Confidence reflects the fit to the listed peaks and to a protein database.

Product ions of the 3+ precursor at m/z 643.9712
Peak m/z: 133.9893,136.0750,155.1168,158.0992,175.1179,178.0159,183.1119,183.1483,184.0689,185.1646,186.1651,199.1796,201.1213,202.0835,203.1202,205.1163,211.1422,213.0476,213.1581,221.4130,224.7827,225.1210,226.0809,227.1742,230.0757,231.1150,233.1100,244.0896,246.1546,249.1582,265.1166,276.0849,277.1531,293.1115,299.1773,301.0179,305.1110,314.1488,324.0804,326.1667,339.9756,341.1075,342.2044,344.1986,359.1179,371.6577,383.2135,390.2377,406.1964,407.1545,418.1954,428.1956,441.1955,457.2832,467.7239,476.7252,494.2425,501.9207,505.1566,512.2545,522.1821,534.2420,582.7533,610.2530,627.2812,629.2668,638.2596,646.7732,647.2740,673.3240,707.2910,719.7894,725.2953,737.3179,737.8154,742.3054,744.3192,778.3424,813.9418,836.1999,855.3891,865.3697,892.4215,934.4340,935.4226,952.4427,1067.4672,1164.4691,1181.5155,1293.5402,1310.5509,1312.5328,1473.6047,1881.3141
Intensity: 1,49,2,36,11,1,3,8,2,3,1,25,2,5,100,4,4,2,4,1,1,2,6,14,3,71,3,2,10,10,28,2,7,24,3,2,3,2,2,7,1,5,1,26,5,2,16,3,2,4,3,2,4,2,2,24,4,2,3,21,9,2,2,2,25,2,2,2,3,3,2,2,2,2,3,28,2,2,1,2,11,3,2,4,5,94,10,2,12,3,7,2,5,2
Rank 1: MVLIYENDPLDDEHAR (confidence 99%)
Modifications: none
Molecular formula: C83H128N22O29S
Calculated mass: 1928.8938 Da
Precursor error: -1.1 ppm
Intensity explained: 86%
Cleavages seen: 14 of 15
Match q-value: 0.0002
Organism: Nitrospira moscoviensis
Precursor neutral mass: 1928.892 Da
Fragment assignments: 136.0750 immonium Y; 175.1179 y(1); 183.1483 internal PL-28; 185.1646 internal VL-28; 199.1796 internal LI-28; 203.1202 a(2); 211.1422 internal PL; 213.1581 internal VL; 226.0809 internal EN-18; 227.1742 internal LI; 230.0757 internal ND; 231.1150 b(2); 244.0896 internal EN; 246.1546 y(2); 249.1582 internal IY-28; 265.1166 internal YE-28; 277.1531 internal IY; 293.1115 internal YE; 314.1488 y(5)(2+); 326.1667 internal DPL; 341.1075 internal END-18; 344.1986 b(3); 359.1179 internal END; 371.6577 y(6)(2+); 383.2135 y(3); 390.2377 internal LIY; 406.1964 internal IYE; 407.1545 internal YEN; 428.1956 y(7)(2+); 441.1955 internal DPLD; 457.2832 b(4); 467.7239 y(8)-18(2+); 476.7252 y(8)(2+); 494.2425 y(4)-18; 512.2545 y(4); 522.1821 internal YEND; 534.2420 y(9)(2+); 582.7533 y(10)-17(2+); 610.2530 y(5)-17; 627.2812 y(5); 646.7732 y(11)-18(2+); 647.2740 y(11)-17(2+); 707.2910 internal PLDDEH; 737.3179 y(12)(2+); 737.8154 y(12)(2+)+i; 742.3054 y(6); 855.3891 y(7); 934.4340 y(8)-18; 935.4226 y(8)-17; 952.4427 y(8); 1067.4672 y(9); 1181.5155 y(10); 1293.5402 y(11)-17; 1310.5509 y(11); 1473.6047 y(12)

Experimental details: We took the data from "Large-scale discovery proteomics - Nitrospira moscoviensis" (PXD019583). Sampled organism(s): Nitrospira moscoviensis. Peptides were generated by digestion with trypsin. The mass spectrometer was Q Exactive.